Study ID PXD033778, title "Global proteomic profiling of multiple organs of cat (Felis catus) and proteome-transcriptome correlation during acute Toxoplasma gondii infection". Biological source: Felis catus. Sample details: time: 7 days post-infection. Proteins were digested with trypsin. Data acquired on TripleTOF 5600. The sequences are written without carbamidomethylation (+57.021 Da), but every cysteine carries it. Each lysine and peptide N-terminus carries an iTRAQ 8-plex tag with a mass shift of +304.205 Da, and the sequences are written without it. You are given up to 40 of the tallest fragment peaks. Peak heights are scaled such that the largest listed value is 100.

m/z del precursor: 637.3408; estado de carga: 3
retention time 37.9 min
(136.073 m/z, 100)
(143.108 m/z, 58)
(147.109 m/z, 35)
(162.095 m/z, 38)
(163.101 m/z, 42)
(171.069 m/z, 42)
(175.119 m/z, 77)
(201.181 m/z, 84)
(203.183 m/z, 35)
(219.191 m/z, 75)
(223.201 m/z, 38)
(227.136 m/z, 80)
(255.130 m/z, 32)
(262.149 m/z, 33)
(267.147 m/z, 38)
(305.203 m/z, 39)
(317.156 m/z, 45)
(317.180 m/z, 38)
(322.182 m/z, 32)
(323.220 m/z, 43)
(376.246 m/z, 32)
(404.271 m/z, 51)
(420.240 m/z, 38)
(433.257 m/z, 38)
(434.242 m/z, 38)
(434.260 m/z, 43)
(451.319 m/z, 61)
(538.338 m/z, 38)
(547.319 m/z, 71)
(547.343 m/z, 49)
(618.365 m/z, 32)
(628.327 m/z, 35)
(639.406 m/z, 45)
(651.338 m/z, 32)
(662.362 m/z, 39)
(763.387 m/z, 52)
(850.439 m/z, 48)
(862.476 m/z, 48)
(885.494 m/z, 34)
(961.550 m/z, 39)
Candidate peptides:
#1 AM(+15.99)GAAQVVVTDLSATR (prob. 0.99)
Mods: oxidation on M2
Molecular formula: C73[13C]7H140N23[15N]O27S
Theoretical neutral mass: 1909.0246 Da
Precursor error: -12.5 ppm
Explained intensity: 23%
Bonds covered: 9 of 15
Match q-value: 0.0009
Source protein: Sorbitol dehydrogenase (SORD, A0ABI8A7R5)
Species: Felis catus
Precursor neutral mass: 1909.001 Da
Stretches of unproven order: M2-A4, A5-Q6, T10-D11, S13-T15
Fragment ions:
ion	m/z
y1	175.119
y4	434.242
y5	547.319
y7	763.387
y8	862.476
y9	961.550
b1	376.246
b4	651.338
b6	850.439